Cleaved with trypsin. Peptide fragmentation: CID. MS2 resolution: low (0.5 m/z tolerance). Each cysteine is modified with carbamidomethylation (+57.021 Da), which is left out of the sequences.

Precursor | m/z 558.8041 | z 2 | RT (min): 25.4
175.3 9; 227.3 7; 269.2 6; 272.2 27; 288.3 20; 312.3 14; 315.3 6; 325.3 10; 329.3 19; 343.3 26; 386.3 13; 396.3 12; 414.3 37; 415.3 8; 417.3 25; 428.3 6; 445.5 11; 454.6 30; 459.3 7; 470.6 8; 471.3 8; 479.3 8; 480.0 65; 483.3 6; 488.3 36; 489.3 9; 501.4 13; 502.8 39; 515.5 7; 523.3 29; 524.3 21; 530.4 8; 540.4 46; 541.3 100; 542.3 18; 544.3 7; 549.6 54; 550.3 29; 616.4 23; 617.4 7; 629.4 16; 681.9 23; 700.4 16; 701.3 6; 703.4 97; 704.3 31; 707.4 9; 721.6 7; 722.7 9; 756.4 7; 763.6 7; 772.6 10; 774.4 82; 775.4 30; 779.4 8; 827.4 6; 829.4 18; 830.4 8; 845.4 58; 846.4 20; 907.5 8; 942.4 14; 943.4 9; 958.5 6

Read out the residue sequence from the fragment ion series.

In neutral form, the 2+ precursor at m/z 558.8041 has a mass of 1115.594 Da.

y ladder as read from the C-terminus, with water plus a proton (19.018) as the base:
y1 175.3: +156.3 = R
y2 288.3: +113.0 = L/I
y3 417.3: +129.0 = E
y4 488.3: +71.0 = A
y5 616.4: +128.1 = K/Q
y6 703.4: +87.0 = S
y7 774.4: +71.0 = A
y8 845.4: +71.0 = A
y9 958.5: +113.1 = L/I
How far from the last y ion to MH+? 158.1 = a gap (could be A + S, or G + T, in either order)

Take a proton (1.007) as the start and read the b series from the N-terminus:
b? 272.2: +271.2 = a gap (could be D + R, in either order)
b? 343.3: +71.1 = A
b? 414.3: +71.0 = A
b? 501.4: +87.1 = S
b? 629.4: +128.0 = K/Q
b? 700.4: +71.0 = A
b? 829.4: +129.0 = E
b? 942.4: +113.0 = L/I
Going from the last b ion to the whole peptide (MH+ minus water): 156.2 = R

These singly charged ions give only part of the sequence: (158.1 Da)LAAS(K/Q)AELR. Mass does not tell L from I, so L stands for either.

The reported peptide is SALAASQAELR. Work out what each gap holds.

SA accounts for the 158.1 gap (calc. 158.069).
Its calculated mass is 1115.593 Da, and the precursor gives 1115.594.

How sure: 99%
Fragment assignments: y1+ at 175.3; b3+ at 272.2; y2+ at 288.3; a4+ at 315.3; b4-H2O+ at 325.3; b4+ at 343.3; a5+ at 386.3; b5-H2O+ at 396.3; b5+ at 414.3; b5+ isotope at 415.3; y3+ at 417.3; y4-NH3+ at 471.3; y9++ at 480.0; b6-H2O+ at 483.3; y4+ at 488.3; y4+ isotope at 489.3; b6+ at 501.4; y10++ at 515.5; prec-H2O++ at 549.6; y5+ at 616.4; y5+ isotope at 617.4; b7+ at 629.4; b8+ at 700.4; b8+ isotope at 701.3; y6+ at 703.4; y6+ isotope at 704.3; y7-H2O+ at 756.4; y7+ at 774.4; y7+ isotope at 775.4; y8-H2O+ at 827.4; b9+ at 829.4; b9+ isotope at 830.4; y8+ at 845.4; y8+ isotope at 846.4; b10+ at 942.4; b10+ isotope at 943.4; y9+ at 958.5